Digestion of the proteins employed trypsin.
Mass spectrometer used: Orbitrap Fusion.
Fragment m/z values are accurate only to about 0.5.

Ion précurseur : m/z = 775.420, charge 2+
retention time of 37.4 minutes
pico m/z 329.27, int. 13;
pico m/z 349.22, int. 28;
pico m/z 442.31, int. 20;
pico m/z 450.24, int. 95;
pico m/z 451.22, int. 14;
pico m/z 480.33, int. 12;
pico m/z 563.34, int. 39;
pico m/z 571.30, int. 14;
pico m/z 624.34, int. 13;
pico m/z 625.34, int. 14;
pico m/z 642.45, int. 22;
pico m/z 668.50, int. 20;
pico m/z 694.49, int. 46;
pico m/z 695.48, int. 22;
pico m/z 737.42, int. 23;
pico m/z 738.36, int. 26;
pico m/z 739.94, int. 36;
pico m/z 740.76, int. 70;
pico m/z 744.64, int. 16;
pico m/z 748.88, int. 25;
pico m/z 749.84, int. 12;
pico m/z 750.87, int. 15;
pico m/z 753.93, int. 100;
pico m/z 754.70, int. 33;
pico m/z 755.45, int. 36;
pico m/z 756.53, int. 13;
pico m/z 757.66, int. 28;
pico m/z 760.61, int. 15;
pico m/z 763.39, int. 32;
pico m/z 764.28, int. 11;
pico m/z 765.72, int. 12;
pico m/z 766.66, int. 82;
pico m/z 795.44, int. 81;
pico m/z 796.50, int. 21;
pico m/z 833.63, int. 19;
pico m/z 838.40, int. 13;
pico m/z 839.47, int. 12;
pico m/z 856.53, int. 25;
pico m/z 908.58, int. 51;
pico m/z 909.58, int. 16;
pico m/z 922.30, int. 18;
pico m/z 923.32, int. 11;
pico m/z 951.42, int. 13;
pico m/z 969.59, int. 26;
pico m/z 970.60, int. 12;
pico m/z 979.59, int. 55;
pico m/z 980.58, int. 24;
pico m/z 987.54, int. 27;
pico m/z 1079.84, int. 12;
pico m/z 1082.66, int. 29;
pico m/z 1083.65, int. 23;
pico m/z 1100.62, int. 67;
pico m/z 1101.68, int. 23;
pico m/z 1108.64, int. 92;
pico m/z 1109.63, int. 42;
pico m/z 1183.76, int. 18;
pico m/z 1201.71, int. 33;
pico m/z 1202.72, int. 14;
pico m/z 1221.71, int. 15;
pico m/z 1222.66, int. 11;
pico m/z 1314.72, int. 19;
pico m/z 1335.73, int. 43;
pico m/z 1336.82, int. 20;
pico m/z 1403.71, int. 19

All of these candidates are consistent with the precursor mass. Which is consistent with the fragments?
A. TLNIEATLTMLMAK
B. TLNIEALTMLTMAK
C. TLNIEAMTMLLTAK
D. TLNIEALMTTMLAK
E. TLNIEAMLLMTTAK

TLNIEALTMLTMAK, candidate B. A count of matched b and y ions gives 15 for A, 21 for B, 11 for C, 15 for D and 11 for E.

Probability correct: 99%
Peak identities:
b3 329.27
y3 349.22
b4 442.31
y4 450.24
y4 13C 451.22
y5 563.34
b5 571.30
b6-H2O 624.34
b6-NH3 625.34
b6 642.45
y12 2+ 668.50
y6 694.49
y6 13C 695.48
b7-H2O 737.42
b7-NH3 738.36
b7 755.45
b7 13C 756.53
precursor-H2O 2+ 766.66
y7 795.44
y7 13C 796.50
b8-H2O 838.40
b8 856.53
y8 908.58
y8 13C 909.58
b9-H2O 969.59
b9-H2O 13C 970.60
y9 979.59
y9 13C 980.58
b9 987.54
b10-H2O 1082.66
b10 1100.62
b10 13C 1101.68
y10 1108.64
y10 13C 1109.63
b11-H2O 1183.76
b11 1201.71
b11 13C 1202.72
y11 1221.71
y11 13C 1222.66
b12-H2O 1314.72
y12 1335.73
y12 13C 1336.82
b13 1403.71